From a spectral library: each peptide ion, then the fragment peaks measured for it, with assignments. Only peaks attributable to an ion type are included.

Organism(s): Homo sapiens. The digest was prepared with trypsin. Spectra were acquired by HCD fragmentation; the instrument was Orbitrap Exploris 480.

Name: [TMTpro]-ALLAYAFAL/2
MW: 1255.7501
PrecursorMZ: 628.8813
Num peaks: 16
120.080 605 Imm-F
136.075 778 Imm-Y
191.118 99 int AF-CO
203.138 75 y2
207.113 42 int AY-CO
219.113 86 int AF
235.107 39 int AY
376.250 86 b1
461.339 18 a2
489.334 123 b2
602.418 301 b3
673.455 999 b4
808.521 54 a5
836.518 297 b5
879.564 16 a6
907.555 264 b6
Confidence: 0.99

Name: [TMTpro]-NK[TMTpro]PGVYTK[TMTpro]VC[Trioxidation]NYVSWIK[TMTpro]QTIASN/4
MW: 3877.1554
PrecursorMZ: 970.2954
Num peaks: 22
136.076 143 Imm-Y
159.091 101 Imm-W
305.214 263 cleaved tag
419.256 103 b1
426.283 350 b2++
503.319 57 b4++
552.854 353 b5++
601.042 532 b8+++
634.065 999 b9+++
684.398 43 b10+++
684.909 135 b7++
722.412 83 b11+++
776.761 61 b12+++
796.487 69 int VYTK[TMTpro]
819.504 77 int SWIK[TMTpro]
851.559 110 b2
901.059 99 b8++
950.597 144 b9++
1065.622 116 y7
1178.711 50 y8
1451.821 101 y10
1550.887 45 y11
Confidence: 0.85

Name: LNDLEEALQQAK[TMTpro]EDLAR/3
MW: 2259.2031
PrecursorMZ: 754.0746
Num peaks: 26
175.119 345 y1
211.107 221 b2-NH3
228.134 414 b2
305.214 305 cleaved tag
326.134 255 b3-NH3
330.129 131 int EEA
343.161 999 b3
358.160 103 int DLE
359.240 450 y3
474.265 141 y4
553.828 151 y7++
603.308 106 y5
617.856 160 y8++
673.373 163 y9-NH3++
681.886 319 y9++
738.427 409 y10++
773.946 602 y11++
829.463 148 b12++
838.467 740 y12++
893.981 159 b13++
902.988 674 y13++
959.531 232 y14++
1017.044 207 y15++
1106.651 152 y7
1234.705 129 y8
1362.766 160 y9
Confidence: 0.99